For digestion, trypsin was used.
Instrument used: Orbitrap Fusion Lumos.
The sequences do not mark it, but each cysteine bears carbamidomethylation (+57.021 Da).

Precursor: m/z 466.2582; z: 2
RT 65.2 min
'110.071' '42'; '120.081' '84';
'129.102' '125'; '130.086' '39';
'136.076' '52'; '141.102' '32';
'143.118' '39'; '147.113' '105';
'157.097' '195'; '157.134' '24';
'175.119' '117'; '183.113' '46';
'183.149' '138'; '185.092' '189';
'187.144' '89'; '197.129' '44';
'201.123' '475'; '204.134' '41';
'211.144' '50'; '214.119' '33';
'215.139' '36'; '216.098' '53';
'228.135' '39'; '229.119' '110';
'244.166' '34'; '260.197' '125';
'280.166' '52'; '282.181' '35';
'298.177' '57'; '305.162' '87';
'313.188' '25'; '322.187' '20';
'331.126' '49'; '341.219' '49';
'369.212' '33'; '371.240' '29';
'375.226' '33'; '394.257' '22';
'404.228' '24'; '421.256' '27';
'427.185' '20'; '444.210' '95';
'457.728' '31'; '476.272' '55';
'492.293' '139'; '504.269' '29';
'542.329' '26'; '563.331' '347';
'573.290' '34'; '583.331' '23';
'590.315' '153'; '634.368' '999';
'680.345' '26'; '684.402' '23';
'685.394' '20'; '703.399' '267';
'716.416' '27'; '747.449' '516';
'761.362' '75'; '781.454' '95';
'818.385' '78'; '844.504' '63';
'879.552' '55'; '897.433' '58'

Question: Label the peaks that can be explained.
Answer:
y1-H2O: 129.102
y1-NH3: 130.086
y1: 147.113
a2: 201.123
b2: 229.119
y2: 260.197
int(NTD): 331.126
int(LLN): 341.219
y3: 375.226
int(LNTD): 444.210
y4: 476.272
y5-NH3: 573.290
y5: 590.315
y6-H2O: 685.394
y6: 703.399

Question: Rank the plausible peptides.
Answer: DLLNTDIK
ID confidence: 99%
Alternative assignments: none found
Likely co-fragmented peptide: SPIAAAVFR (2+), giving y1 175.119, b2 185.092, b3 298.177, y2 322.187, b4 369.212, y3 421.256, y4 492.293, y5 563.331, y6 634.368, y7 747.449, y8 844.504